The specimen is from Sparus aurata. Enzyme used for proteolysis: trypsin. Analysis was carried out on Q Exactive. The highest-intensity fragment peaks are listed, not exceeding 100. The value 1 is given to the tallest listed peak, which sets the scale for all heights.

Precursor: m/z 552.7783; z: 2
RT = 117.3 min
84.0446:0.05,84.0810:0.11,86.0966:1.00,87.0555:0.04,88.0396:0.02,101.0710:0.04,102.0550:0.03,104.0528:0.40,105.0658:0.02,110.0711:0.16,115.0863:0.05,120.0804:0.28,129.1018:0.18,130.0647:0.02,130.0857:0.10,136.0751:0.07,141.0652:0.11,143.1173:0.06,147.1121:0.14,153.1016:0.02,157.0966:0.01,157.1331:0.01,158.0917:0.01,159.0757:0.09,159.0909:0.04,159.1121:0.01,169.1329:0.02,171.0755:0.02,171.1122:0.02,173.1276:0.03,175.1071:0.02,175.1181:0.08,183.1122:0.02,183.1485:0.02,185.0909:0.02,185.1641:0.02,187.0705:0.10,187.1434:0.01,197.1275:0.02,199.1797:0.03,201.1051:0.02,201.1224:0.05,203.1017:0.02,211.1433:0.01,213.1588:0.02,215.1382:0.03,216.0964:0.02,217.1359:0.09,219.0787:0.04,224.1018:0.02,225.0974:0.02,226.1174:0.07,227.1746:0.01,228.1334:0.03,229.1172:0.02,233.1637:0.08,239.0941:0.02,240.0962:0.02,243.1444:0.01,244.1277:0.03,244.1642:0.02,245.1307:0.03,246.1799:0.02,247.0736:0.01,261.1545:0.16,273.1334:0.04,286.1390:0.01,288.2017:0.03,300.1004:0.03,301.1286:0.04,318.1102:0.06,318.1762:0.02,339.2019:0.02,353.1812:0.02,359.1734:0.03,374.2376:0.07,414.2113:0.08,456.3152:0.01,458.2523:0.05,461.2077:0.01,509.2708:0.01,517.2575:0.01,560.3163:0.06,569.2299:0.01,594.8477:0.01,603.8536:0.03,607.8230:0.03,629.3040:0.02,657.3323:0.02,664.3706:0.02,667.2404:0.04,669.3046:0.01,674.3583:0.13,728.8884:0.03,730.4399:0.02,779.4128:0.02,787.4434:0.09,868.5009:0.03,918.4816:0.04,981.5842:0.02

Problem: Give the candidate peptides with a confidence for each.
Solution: ADMLNWLNK (99%)

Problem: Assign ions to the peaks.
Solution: {"84.08": "K-NH3 immonium", "86.10": "L/I immonium", "87.06": "N immonium", "88.04": "D immonium", "104.05": "M immonium", "129.10": "y1-H2O", "130.09": "y1-NH3", "147.11": "y1", "159.08": "a2", "159.09": "W immonium", "187.07": "b2", "217.14": "internal-ML-CO", "219.08": "internal-DM-CO", "228.13": "internal-LN", "243.14": "y2-H2O", "244.13": "y2-NH3", "245.13": "internal-ML", "247.07": "internal-DM", "261.15": "y2", "273.13": "internal-NW-CO", "300.10": "b3-H2O", "301.13": "internal-NW", "318.11": "b3", "359.17": "internal-MLN", "374.24": "y3", "414.21": "internal-LNW", "517.26": "y8 2+", "560.32": "y4", "657.33": "y5-NH3", "674.36": "y5", "787.44": "y6", "918.48": "y7"}

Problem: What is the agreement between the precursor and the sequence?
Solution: The theoretical value, m/z 552.7790, yields a relative error of -1.2 ppm.